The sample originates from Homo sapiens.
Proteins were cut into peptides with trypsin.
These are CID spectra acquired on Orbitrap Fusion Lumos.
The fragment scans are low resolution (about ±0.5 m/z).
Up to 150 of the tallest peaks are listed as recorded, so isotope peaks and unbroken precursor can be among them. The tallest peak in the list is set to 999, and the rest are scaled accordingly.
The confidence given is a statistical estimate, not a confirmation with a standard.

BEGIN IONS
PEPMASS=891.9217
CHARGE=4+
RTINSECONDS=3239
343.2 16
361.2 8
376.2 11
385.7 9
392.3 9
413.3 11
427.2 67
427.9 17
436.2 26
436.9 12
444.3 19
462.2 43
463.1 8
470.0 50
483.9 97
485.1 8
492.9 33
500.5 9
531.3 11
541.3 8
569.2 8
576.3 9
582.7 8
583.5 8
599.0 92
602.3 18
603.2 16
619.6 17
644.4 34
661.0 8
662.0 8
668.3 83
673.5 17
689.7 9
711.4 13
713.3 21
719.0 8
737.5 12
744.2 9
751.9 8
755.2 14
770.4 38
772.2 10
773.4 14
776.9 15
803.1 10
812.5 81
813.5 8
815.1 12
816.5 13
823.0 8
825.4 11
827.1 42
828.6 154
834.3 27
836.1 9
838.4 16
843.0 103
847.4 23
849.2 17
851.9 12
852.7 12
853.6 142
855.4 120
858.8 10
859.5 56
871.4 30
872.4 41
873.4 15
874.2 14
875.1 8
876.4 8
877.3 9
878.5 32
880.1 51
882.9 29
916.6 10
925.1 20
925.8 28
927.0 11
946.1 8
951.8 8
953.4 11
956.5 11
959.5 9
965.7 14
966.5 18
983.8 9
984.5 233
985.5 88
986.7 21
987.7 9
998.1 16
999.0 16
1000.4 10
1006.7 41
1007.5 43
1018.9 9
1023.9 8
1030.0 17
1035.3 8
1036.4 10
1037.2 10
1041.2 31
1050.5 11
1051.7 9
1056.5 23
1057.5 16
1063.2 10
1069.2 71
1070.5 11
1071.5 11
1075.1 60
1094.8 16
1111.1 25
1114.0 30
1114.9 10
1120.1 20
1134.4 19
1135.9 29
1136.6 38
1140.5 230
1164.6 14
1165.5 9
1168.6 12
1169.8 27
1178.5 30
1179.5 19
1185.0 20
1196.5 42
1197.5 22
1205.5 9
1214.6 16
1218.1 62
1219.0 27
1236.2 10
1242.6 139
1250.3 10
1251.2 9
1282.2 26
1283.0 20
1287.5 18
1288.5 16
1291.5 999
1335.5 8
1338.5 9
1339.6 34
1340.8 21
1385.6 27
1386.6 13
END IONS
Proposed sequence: [+229.1629]-MTPPGGTLPGAEDVY[+79.9663]GGSRDTPPHHGVQTPVQ - moderate; else [+229.1629]-MTPPGGTLPGAEDVYGGS[+79.9663]RDTPPHHGVQTPVQ - very weak; else [+229.1629]-MTPPGGTLPGAEDVYGGSRDT[+79.9663]PPHHGVQTPVQ - very weak
Positional isomers that this scan does not fully resolve.
Protein match: POU domain, class 3, transcription factor 2 (POU3F2, P20265); Protein's organism: Homo sapiens
Ion assignments (top candidate): b2 = 462.2; b2 iso1 = 463.1; y11++ = 599.0; b5 = 713.3; b6 = 770.4; y15++ = 828.6; y8-H2O = 847.4; b7-H2O = 853.6; b7 = 871.4; b8 = 984.5; b8 iso1 = 985.5; y19++ = 1056.5; y20++ = 1114.0; b31+++ = 1140.5; y11 = 1196.5; y11 iso1 = 1197.5; y23++ = 1242.6; y24++ = 1291.5